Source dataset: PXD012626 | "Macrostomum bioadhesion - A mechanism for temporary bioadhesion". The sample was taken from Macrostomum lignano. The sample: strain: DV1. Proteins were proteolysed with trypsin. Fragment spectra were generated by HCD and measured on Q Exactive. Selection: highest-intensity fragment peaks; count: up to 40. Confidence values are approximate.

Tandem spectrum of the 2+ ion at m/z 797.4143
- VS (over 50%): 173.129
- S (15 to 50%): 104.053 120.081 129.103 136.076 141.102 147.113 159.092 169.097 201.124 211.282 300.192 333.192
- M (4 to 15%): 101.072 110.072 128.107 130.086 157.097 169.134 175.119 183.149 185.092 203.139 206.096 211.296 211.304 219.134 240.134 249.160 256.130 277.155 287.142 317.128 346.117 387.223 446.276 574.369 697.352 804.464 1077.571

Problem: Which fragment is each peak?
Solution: imm. Q 101.07; imm. M 104.05; y1-H2O 129.10; y1-NH3 130.09; y1 147.11; imm. W 159.09; a2 173.13; b2 201.12; internal MGQ 317.13; y2 333.19; internal GQC(cam) 346.12; y3 446.28; y4 574.37; y11²⁺ 697.35; y6 804.46; y8 1077.57

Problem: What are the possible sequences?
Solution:
- SIMGQC(cam)LTEKIWK	highly likely, 90%

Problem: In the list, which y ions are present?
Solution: y1, y2, y3, y4, y6, y8 and y11.

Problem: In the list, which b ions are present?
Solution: b2.

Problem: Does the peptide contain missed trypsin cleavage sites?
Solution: 1 missed, following K10.

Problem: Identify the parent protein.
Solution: Arginine kinase (A0A1I8IA01), residues 51 to 63 (shared; other genes: 4).